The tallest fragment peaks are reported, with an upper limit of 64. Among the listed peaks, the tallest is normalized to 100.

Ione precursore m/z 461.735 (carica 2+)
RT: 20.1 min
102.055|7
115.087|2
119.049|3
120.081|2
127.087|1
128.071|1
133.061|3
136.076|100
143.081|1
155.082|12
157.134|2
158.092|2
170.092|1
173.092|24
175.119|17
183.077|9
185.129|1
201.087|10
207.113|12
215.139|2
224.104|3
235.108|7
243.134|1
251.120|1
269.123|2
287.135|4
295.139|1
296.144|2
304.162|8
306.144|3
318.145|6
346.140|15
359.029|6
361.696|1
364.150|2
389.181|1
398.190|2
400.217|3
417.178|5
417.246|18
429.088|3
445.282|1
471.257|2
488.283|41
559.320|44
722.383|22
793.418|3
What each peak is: 175.119 [y1 +R] | 304.162 [y2 +E] | 417.246 [y3 +L] | 488.283 [y4 +A] | 559.320 [y5 +A] | 722.383 [y6 +Y] | 361.696 [y6^2+] | 793.418 [y7 +A] | 201.087 [b2 +EA] | 364.150 [b3 +Y] | 158.092 [y1-NH3] | 287.135 [y2-NH3] | 400.217 [y3-NH3] | 471.257 [y4-NH3] | 183.077 [b2-H2O] | 346.140 [b3-H2O] | 417.178 [b4-H2O] | 102.055 [a1] | 173.092 [a2] | 115.087 [int. AA-CO] | 143.081 [int. AA] | 157.134 [int. AL-CO] | 185.129 [int. AL] | 207.113 [int. AY-CO] | 215.139 [int. LE-CO] | 235.108 [int. AY] | 243.134 [int. LE] | 306.144 [int. AYA] | 136.076 [Imm-Y]
Possible identities:
1) EAYAALER, probability 0.99
Cleavages seen: 7 of 7
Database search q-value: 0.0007
Measured neutral mass: 921.455 Da
Order not fixed by the main ion series: none

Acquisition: The peptides come from proteins digested with trypsin. MS instrument: Q Exactive HF | fragmentation: HCD.